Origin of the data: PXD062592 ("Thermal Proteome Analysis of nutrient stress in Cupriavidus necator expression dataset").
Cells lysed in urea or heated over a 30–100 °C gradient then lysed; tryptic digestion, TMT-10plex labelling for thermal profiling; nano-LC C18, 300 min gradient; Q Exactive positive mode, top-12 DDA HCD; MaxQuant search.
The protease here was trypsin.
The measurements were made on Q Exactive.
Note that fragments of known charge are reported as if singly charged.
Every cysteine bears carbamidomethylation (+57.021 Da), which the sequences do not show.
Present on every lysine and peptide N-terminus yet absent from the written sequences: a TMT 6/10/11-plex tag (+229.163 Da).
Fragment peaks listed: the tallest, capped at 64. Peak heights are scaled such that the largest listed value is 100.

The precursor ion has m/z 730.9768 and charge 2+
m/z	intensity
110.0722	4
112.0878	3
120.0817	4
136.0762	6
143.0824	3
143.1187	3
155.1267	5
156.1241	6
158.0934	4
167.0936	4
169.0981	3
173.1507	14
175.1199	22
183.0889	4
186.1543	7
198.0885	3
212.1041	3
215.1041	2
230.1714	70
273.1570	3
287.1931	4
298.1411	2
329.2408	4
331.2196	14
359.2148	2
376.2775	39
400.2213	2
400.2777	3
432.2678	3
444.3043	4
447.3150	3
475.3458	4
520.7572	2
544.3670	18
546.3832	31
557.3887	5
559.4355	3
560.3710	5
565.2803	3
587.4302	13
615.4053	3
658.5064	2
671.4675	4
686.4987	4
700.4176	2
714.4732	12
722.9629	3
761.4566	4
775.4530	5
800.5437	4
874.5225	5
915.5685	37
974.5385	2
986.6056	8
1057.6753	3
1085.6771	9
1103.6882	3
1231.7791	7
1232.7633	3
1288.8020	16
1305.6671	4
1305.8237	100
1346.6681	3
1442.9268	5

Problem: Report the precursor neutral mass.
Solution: Result 1459.939 Da; calc: (m/z − 1.00728) × 2.

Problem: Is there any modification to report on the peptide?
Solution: The answer is no.

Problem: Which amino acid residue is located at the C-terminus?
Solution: Lysine (K).

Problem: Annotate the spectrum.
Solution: [(230.1714, "whole tag"), (376.2775, "y1+"), (475.3458, "y2+"), (546.3832, "y3+"), (559.4355, "a1+"), (587.4302, "b1+"), (658.5064, "a2+"), (686.4987, "b2+"), (775.4530, "y5+"), (800.5437, "b3+"), (874.5225, "y6+"), (915.5685, "b4+"), (986.6056, "b5+"), (1057.6753, "a6+"), (1085.6771, "b6+")]

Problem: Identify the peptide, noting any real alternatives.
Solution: KVNDAVK 99%